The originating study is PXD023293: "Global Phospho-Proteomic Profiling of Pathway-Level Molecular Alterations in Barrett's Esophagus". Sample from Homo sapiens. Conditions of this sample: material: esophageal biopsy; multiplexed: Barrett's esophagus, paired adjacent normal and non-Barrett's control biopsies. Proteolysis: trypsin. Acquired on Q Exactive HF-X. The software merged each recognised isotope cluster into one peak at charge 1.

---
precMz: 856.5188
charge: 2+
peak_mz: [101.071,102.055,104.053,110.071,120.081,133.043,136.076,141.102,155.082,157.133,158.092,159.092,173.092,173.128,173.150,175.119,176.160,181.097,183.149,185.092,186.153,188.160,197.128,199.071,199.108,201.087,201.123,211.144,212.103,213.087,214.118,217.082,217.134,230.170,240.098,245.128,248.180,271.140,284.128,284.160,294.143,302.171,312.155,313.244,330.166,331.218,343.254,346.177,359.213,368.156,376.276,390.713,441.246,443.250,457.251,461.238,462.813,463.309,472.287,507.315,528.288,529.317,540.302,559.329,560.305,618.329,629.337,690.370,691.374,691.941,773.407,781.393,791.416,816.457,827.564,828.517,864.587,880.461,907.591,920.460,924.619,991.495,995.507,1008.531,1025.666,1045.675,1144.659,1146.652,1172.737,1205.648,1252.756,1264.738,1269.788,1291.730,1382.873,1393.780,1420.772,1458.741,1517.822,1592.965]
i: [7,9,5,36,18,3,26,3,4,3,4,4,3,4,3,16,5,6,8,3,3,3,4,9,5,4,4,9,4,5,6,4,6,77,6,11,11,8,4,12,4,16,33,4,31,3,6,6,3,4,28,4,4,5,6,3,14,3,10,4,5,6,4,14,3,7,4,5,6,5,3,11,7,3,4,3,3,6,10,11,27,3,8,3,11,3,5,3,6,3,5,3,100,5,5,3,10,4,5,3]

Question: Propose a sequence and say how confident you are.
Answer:
* [Acetyl]-SSILPFTPPVVK[TMT6plex]R (confidence 99%)

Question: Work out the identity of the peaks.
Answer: 102.055 [a1]; 120.081 [imm(F)]; 158.092 [y1-17]; 175.119 [y1]; 199.071 [b2-18]; 217.082 [b2]; 230.170 [cleaved tag]; 302.171 [a3]; 312.155 [b3-18]; 330.166 [b3]; 346.177 [internal-PFT]; 443.250 [b4]; 462.813 [y6^2]; 540.302 [b5]; 691.941 [y10^2]; 827.564 [y5]; 907.591 [y6-17]; 924.619 [y6]; 1025.666 [y7]; 1172.737 [y8]; 1252.756 [y9-17]; 1269.788 [y9]; 1382.873 [y10]

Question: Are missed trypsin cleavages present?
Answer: 1 found, after K12.